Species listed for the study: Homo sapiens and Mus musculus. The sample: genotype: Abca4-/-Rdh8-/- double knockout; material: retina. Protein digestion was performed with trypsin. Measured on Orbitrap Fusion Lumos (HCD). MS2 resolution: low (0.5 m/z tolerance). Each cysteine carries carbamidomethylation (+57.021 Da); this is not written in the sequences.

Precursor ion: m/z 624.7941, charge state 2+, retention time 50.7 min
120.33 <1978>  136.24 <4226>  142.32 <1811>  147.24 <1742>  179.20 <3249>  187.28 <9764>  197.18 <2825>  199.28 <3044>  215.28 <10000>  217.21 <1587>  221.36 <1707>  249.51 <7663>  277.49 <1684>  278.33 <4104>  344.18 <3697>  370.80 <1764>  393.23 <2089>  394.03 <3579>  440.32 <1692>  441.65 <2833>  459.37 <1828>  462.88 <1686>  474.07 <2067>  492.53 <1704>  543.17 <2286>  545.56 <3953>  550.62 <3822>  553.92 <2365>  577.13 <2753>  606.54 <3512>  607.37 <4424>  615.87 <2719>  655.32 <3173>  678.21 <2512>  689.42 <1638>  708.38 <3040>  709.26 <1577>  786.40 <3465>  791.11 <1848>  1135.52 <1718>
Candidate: ITTDYYVDMK - secure, 99%
Modified residues: none; Formula: C56H85N11O19S; Calculated monoisotopic mass: 1247.5744 Da; Protein match: MAGUK p55 subfamily member 4 (Mpp4, Q6P7F1); Location: 561-570; Species: Mus musculus; Neutral mass: 1247.574 Da
Fragment assignments: 147.24 [y1+]; 278.33 [y2+]; 393.23 [y3+]; 492.53 [y4+]; 655.32 [y5+]; 1135.52 [y9+]; 215.28 [b2+]; 197.18 [b2-H2O+]; 187.28 [a2+]; 615.87 [p-H2O++]; 136.24 [immonium Y]